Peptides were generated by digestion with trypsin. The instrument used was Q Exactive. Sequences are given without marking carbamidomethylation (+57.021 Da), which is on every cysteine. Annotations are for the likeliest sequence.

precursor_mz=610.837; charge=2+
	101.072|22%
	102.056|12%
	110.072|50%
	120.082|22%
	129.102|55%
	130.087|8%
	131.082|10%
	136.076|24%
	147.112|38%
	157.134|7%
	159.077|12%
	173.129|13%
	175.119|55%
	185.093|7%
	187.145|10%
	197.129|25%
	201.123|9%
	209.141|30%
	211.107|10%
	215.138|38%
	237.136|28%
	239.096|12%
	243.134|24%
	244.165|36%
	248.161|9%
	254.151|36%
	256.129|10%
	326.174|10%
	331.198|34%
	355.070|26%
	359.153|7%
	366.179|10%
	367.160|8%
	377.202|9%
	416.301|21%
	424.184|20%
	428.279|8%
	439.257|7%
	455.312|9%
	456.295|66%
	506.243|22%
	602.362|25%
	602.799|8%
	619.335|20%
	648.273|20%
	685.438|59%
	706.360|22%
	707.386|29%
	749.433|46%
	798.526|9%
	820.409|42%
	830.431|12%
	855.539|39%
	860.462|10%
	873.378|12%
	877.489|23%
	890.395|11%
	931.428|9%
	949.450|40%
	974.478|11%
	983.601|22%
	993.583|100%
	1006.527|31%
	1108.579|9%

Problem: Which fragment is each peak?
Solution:
175.119  y1
749.433  y6
215.138  b2
1006.527  y8
602.362  y5
197.129  b2-H2O
877.489  y7
120.082  imm F
101.072  imm Q
416.301  y3
102.056  imm E
860.462  y7-NH3
326.174  b3-H2O
187.145  a2

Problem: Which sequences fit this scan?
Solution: ITEQFADLKR (prob. 0.99)

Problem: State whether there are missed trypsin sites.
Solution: Yes; the enzyme missed 1, after K9.

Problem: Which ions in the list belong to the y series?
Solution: y1, y3, y5, y6, y7 and y8.

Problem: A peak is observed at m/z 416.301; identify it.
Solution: For m/z 416.301, the assignment is y3: the last 3 residues (LKR), charge 1+.

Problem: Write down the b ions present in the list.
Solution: b2.